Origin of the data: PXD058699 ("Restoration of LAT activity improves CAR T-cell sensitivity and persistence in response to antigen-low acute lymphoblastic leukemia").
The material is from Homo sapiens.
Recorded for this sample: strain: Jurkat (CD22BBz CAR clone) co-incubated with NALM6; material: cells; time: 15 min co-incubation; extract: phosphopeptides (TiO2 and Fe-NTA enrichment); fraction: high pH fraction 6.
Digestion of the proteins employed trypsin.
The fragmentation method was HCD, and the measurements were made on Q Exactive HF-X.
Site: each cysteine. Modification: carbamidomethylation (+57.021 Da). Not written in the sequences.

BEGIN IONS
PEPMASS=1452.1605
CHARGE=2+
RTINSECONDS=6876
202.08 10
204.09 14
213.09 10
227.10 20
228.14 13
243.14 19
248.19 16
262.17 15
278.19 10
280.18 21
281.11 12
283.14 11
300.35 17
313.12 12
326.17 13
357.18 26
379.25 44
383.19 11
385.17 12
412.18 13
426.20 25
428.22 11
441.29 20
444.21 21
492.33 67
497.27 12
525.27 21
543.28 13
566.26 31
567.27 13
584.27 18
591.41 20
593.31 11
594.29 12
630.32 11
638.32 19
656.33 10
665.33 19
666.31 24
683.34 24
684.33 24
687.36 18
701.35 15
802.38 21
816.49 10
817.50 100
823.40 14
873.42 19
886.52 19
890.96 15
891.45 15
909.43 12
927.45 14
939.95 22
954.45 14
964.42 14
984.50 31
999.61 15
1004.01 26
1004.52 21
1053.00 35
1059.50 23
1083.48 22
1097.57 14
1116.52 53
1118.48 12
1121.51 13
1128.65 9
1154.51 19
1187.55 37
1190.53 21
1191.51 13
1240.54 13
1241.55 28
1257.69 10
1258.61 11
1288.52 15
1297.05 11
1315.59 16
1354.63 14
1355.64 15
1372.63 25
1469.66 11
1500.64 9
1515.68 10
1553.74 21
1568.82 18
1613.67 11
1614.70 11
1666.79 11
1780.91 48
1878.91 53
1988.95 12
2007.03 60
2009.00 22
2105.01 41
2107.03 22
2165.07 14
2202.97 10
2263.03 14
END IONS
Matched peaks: y2 +EK(+4.03) (280.18), y3 +V (379.25), y4 +I (492.33), y5 +V (591.41), y7 +PE (817.50), y8 +S(+79.97) (984.50), y9 +L (1097.57), y11 +EE (1355.64), y18 (2202.97), b2 +LE (243.14), b3 +N (357.18), b4 +S (444.21), b5 +V (543.28), b6 +S (630.32), b7 +A (701.35), b9 +PE (927.45), y2-H2O (262.17), y8-H3PO4 (886.52), y9-H3PO4 (999.61), y10-H3PO4 (1128.65), y11-H3PO4 (1257.69), y13-H3PO4 (1553.74), y14-H3PO4 (1666.79), y16-H3PO4 (1878.91), y16-H3PO4++ (939.95), y18-H3PO4 (2105.01), y18-H3PO4++ (1053.00), y20-H3PO4 (2263.03), b4-H2O (426.20), b5-H2O (525.27), b7-H2O (683.34), b7-NH3 (684.33), b9-H2O (909.43), b11-H2O (1121.51), internal NS (202.08), internal PD (213.09), internal PE (227.10), internal PDI (326.17), internal SAPE (385.17)
Sequence: LENSVSAPEPDIS(+79.97)EEELS(+79.97)PEVIVEK(+4.03)
P(correct): 0.99
Competing matches: none close
Modified residues: phosphorylation on S13, phosphorylation on S18 and a SILAC label on K25 | Theoretical neutral mass: 2902.2963 Da | Precursor error: +3.5 ppm | Share of listed intensity explained: 45% | Cleavages seen: 15 of 24 | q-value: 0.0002 | Source protein: Zinc finger protein 184 (ZNF184, Q99676) | Species: Homo sapiens